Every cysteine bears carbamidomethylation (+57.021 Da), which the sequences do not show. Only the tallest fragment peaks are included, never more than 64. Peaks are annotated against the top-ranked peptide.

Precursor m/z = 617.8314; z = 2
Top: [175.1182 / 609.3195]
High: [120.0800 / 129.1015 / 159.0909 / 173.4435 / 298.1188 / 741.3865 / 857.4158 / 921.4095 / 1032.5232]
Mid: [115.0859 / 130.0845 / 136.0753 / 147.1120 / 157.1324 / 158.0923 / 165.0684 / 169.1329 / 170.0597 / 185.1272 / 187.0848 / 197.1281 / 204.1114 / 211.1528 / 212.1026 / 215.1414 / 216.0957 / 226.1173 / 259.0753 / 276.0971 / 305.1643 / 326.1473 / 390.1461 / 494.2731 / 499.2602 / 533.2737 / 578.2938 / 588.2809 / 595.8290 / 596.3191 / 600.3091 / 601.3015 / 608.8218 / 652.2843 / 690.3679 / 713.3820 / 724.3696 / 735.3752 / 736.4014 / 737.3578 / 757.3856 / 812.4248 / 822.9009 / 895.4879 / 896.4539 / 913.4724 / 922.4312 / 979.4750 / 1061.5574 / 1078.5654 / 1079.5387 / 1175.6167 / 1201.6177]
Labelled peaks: 175.1182: y1; 494.2731: y4; 736.4014: y6; 979.4750: y8; 1078.5654: y9; 499.2602: b4; 741.3865: b6; 812.4248: b7; 913.4724: b8; 158.0923: y1-NH3; 305.1643: y2-NH3; 724.3696: b6-NH3; 896.4539: b8-NH3; 608.8218: precursor-H2O^2; 609.3195: precursor-NH3^2; 120.0800: imm. F
Candidate: RVNEIEATFR
Est. probability: 99%
Not ruled out: none in contention
Molecular formula: C53H87N17O17; Calculated mass: 1233.6466 Da; Precursor mass error: +1.3 ppm; Explained intensity: 32%; Bond coverage: 7 of 9; Measured neutral mass: 1233.648 Da; Residues whose order the peaks leave open: N3-E4, I5-E6

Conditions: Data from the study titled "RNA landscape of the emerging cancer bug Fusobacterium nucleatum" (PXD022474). Sample species: Fusobacterium nucleatum subsp. nucleatum ATCC 23726. Sample conditions: strain: ATCC 23726. Protease: trypsin. MS2 spectra: HCD, acquired on Orbitrap Fusion.